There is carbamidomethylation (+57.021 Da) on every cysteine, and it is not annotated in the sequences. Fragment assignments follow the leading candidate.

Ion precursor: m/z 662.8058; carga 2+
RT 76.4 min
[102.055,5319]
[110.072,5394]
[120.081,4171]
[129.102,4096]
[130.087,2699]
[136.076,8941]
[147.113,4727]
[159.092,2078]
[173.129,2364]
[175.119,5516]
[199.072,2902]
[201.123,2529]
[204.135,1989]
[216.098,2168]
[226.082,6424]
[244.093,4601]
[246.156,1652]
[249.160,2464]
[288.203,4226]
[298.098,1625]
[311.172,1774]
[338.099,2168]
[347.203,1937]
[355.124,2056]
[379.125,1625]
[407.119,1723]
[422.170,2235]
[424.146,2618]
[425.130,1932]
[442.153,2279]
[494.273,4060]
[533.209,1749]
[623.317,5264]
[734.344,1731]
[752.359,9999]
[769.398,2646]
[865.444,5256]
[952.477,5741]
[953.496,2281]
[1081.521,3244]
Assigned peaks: 175.119 (y1); 246.156 (y2); 347.203 (y3); 494.273 (y4); 623.317 (y5); 752.359 (y6); 865.444 (y7); 952.477 (y8); 1081.521 (y9); 244.093 (b2); 734.344 (y6-H2O); 226.082 (b2-H2O); 355.124 (b3-H2O); 442.153 (b4-H2O); 102.055 (a1); 216.098 (a2); 173.129 (SL-CO internal); 201.123 (SL internal); 120.081 (Imm-F)
Candidate peptides: {"ENESLEEFTAR": 0.99}
Chemical formula: C55H85N15O23
Monoisotopic mass: 1323.5943 Da
Matched intensity: 55%
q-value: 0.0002
Protein match: Lipid droplet-regulating VLDL assembly factor AUP1 homolog (F44B9.5, P34426)
Position in protein: 242-252
Protein's organism: Caenorhabditis elegans
Observed mass: 1323.597 Da

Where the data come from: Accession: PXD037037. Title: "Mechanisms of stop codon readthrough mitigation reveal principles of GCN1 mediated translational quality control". Species in the dataset: Caenorhabditis elegans and Homo sapiens. The study examines how metazoan cells clear proteins made by stop codon readthrough into the 3′UTR, involving the BAG6 chaperone complex and the ribosome collision sensor GCN1. Proteomics covers affinity pull-downs (GFP-Trap interactome and mRNA pull-down of a YFP reporter) from C. elegans and samples from human HEK293 cells. The protein sample was treated with trypsin for digestion. Instrument and fragmentation method: Q Exactive HF, HCD.